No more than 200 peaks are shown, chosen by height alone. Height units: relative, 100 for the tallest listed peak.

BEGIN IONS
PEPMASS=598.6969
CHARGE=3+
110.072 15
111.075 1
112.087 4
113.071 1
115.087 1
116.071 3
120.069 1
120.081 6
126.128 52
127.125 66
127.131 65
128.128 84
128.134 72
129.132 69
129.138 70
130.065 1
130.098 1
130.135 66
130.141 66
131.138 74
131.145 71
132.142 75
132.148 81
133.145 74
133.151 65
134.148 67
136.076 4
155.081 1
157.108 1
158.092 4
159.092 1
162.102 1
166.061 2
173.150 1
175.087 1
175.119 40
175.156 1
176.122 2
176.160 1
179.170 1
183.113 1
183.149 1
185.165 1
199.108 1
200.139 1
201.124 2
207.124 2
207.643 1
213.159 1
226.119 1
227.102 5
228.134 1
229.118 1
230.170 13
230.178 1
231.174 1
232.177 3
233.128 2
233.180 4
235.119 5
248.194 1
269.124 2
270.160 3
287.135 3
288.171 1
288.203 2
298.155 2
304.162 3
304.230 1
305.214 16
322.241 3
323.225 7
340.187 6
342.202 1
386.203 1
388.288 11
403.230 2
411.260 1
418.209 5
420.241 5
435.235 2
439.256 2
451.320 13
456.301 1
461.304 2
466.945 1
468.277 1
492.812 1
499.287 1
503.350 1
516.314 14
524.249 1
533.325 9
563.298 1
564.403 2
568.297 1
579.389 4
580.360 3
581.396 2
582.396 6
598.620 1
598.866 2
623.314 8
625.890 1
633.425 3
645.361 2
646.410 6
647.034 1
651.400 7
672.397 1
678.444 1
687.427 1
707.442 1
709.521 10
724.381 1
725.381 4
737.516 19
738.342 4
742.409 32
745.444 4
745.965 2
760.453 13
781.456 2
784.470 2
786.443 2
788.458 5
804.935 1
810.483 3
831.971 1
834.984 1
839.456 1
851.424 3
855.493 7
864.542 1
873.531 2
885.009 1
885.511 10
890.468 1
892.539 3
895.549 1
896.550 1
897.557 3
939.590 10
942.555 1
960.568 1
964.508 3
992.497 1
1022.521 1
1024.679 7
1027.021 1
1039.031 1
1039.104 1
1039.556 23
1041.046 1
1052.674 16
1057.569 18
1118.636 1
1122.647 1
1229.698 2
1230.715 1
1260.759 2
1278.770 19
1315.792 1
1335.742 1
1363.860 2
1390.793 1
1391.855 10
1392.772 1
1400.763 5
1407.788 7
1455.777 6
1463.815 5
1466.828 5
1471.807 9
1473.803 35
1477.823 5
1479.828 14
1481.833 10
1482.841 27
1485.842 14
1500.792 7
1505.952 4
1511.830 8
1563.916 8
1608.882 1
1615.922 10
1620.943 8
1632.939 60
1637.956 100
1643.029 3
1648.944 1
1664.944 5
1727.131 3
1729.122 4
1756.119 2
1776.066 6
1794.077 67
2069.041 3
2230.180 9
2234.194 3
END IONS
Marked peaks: y1 +R 175.119 | y2 +E 304.162 | y3 +V 403.230 | y4 +L 516.314 | y5 +E 645.361 | y6 +P 742.409 | y7 +L 855.493 | y8 +W[Oxidation] 1057.569 | b1 +[TMTpro]-K[TMTpro] 737.516 | b2 +W[Oxidation] 939.590 | b3 +L 1052.674 | b5 +PE 1278.770 | b6 +L 1391.855 | b7++ +V 745.965 | b8++ +E 810.483 | y1-H2O 157.108 | y1-NH3 158.092 | y2-NH3 287.135 | y3-NH3 386.203 | y4-NH3 499.287 | y6-NH3 725.381 | y8-H2O 1039.556 | b5-H2O 1260.759 | b6-H2O++ 687.427 | a1 709.521 | a3 1024.679 | a6 1363.860 | precursor 1794.077 | int. LPE 340.187 | int. ELV 342.202 | int. PELV 439.256 | int. PELVE 568.297 | immonium R-NH3 112.087 | immonium W 159.092 | cleaved tag 305.214 | tag reporter 126.128 | tag reporter 127.125 | tag reporter 127.131 | tag reporter 128.128 | tag reporter 128.134 | tag reporter 129.132 | tag reporter 129.138 | tag reporter 130.135 | tag reporter 130.141 | tag reporter 131.138 | tag reporter 131.145 | tag reporter 132.142 | tag reporter 132.148 | tag reporter 133.145 | tag reporter 133.151 | tag reporter 134.148 | y1 13C 176.122
Candidate sequences:
1. [TMTpro]-K[TMTpro]W[Oxidation]LPELVER (prob. 90%)
Modified residues: a TMTpro tag on the N-terminus, a TMTpro tag on K1 and oxidation on W2
Elemental formula: C71[13C]14H138N16[15N]4O21
Error: -0.4 ppm
Matched intensity: 68%
Bond coverage: 8 of 8
Species: Python bivittatus

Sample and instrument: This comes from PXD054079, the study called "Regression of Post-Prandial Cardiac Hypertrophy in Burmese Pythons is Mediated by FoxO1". Sample source (organism): Python bivittatus. Experimental condition: material: heart ventricle tissue; mixed: pooled feeding timepoints (TMT multiplex). The digest was prepared with trypsin. Data were collected on Q Exactive HF-X. Fragment peaks have been charge-reduced to 1+ wherever their charge could be determined.